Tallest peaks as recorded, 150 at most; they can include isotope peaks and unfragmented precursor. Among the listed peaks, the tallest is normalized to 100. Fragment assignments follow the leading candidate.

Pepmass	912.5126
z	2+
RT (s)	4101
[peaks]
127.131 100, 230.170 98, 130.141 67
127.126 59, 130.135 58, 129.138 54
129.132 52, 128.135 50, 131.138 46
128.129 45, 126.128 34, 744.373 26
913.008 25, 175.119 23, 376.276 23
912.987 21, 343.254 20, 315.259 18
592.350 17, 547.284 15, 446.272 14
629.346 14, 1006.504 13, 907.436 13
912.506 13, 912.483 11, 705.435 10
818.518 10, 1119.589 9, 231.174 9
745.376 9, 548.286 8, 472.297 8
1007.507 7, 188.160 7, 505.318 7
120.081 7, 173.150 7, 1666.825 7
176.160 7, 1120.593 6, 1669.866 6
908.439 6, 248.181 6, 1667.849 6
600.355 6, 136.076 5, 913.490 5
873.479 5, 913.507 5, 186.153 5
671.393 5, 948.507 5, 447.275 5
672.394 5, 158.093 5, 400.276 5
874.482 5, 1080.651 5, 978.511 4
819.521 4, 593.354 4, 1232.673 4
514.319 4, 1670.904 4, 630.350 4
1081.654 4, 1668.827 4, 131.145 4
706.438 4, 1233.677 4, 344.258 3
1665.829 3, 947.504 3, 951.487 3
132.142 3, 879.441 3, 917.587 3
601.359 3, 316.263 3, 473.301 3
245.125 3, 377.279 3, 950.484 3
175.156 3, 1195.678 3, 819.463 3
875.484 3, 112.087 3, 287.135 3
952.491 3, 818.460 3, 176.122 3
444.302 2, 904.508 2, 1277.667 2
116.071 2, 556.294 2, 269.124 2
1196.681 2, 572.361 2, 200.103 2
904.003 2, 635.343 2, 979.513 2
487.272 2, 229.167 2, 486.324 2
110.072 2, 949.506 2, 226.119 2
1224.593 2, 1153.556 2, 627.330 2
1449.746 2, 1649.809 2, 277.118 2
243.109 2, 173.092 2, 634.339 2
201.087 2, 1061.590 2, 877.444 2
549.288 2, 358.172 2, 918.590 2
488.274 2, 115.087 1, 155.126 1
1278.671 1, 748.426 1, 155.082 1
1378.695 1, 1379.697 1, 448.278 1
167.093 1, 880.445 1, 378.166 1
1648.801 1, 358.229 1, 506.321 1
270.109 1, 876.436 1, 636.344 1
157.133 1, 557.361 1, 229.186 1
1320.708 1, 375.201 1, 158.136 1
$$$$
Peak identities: 126.128 reporter; 127.126 reporter; 127.131 reporter; 128.129 reporter; 128.135 reporter; 129.132 reporter; 129.138 reporter; 130.135 reporter; 130.141 reporter; 131.138 reporter; 131.145 reporter; 132.142 reporter M+1; 136.076 imm Y; 230.170 tag ion; 231.174 tag ion M+1; 315.259 a1; 316.263 a1 M+1; 343.254 b1; 344.258 b1 M+1; 376.276 y1; 377.279 y1 M+1; 378.166 int. DYV; 400.276 b2; 486.324 a3; 505.318 y2; 506.321 y2 M+1; 514.319 b3; 592.350 y3; 593.354 y3 M+1; 629.346 b4; 630.350 b4 M+1; 705.435 y4; 706.438 y4 M+1; 744.373 b5; 745.376 b5 M+1; 818.518 y5; 819.521 y5 M+1; 879.441 a6; 880.445 a6 M+1; 904.003 parent-NH3(2+); 904.508 parent-NH3(2+) M+1; 907.436 b6; 908.439 b6 M+1; 912.506 parent(2+); 913.008 parent(2+) M+1; 913.507 parent(2+) M+2; 917.587 y6; 918.590 y6 M+1; 978.511 a7; 979.513 a7 M+1; 1006.504 b7; 1007.507 b7 M+1; 1080.651 y7; 1081.654 y7 M+1; 1119.589 b8; 1120.593 b8 M+1; 1195.678 y8; 1196.681 y8 M+1; 1232.673 b9; 1233.677 b9 M+1
Assignment: (tmt)-LGNDDYVLLSEK(tmt)
Chance of being right: 99%
Alternative assignments: nothing close
Mods: a TMT 6/10/11-plex tag on the N-terminus and a TMT 6/10/11-plex tag on K12; Monoisotopic mass: 1823.0082 Da; Precursor mass error: +1.3 ppm; Share of listed intensity explained: 75%; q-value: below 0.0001; Protein's organism: Synechococcus elongatus; Neutral mass: 1823.011 Da
Likely co-fragmented peptide: (tmt)-LEQAFELTDATAER/2 at m/z 911.97, with 175.119 y1; 375.201 y3; 472.297 b2; 547.284 y5; 600.355 b3; 671.393 b4; 818.460 b5; 876.436 y8; 947.504 b6

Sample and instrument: The sample analysed here came from Synechococcus elongatus PCC 7942 = FACHB-805. Proteomic analysis of a Synechococcus elongatus PCC 7942 strain engineered for inducible sucrose secretion, to see how sucrose export changes the proteome. Samples were TMT-labelled and pooled, so the single run holds several conditions mixed together. Digest: trypsin. The mass spectrometer was Q Exactive HF.